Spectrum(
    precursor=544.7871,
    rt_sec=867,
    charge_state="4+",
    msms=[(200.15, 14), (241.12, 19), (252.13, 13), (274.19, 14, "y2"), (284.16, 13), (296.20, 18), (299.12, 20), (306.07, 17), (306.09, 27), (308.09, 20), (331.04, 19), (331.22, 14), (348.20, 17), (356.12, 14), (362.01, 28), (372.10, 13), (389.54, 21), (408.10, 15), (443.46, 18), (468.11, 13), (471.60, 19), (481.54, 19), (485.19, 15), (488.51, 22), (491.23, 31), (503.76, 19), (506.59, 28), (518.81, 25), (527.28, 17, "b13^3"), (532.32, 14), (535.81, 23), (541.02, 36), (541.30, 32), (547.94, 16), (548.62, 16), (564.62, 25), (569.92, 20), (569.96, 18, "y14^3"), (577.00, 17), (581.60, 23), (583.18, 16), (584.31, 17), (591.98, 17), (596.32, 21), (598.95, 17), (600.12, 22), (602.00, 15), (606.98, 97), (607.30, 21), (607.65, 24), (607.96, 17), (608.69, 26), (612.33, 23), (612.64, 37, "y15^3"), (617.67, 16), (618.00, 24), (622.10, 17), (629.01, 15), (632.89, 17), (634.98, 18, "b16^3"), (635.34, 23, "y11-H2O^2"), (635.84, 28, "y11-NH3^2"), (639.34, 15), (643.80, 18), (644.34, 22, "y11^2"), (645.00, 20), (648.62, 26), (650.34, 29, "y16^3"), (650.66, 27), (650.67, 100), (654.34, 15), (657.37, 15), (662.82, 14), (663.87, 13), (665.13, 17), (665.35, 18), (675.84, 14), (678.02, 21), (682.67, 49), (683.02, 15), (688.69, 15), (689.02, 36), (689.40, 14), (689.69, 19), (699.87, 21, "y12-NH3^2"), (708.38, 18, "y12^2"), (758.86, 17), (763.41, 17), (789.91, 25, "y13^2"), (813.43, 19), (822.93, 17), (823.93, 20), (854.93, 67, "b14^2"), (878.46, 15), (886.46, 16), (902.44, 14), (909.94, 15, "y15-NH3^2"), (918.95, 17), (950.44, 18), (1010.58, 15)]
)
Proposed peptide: LNLQEYQSKKLM[Oxidation]SEHGVR
Estimated confidence: 0.95
Modifications: oxidation on M12; Elemental formula: C93H154N28O30S; Precursor mass error: +4.0 ppm; Matched intensity: 16%; Cleavages seen: 9 of 17; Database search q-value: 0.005; From protein: Succinate--CoA ligase [GDP-forming] subunit beta, mitochondrial (Suclg2, Q9Z2I8); Protein positions: 39-56; Observed mass: 2175.119 Da; Order not fixed by the main ion series: L1-N2, S8-S13, H15-G16, V17-R18

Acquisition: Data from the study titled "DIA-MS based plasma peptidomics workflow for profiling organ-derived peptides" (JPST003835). Organism of origin: Mus musculus. Sample details: material: liver; extract: endogenous peptide extract. Digestion protocol: none (no protease). Source instrument: timsTOF HT.